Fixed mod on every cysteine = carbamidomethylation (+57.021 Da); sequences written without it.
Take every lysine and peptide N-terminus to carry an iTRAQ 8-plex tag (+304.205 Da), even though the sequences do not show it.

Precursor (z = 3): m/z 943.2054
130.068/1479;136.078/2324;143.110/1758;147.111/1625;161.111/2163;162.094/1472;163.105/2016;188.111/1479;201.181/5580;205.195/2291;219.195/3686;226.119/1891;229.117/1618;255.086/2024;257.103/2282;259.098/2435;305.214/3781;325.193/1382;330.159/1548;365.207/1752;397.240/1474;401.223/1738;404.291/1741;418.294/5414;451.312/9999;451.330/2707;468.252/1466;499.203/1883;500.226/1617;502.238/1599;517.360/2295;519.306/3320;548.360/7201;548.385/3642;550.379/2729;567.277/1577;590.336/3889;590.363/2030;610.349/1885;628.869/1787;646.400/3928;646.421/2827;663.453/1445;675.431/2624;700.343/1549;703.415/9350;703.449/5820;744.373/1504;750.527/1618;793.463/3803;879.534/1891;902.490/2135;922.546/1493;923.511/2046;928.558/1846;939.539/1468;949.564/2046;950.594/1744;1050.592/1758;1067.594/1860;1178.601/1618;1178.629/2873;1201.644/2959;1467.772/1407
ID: LVEFEQQLSGVSQQAESLVK (0.99)
Theoretical neutral mass: 2826.5588 Da; Matched intensity: 22%; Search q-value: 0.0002; Residues the ladder does not order: E5-Q7, L8-Q14, E16-S17
Peak identities:
y1	451.312
b1	418.294
b3	646.400
b4	793.463
b7	1178.629
y2	550.379
b2	517.360
y5	879.534
y6	950.594
y3	663.453

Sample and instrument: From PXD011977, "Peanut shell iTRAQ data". Sample species: Arachis hypogaea. Conditions of this sample: run type: fraction series; material: shell; extract: high-pH reversed-phase peptide fraction; itraq channels: mixed treatment conditions. Digestion was done with trypsin. MS instrument: TripleTOF 5600.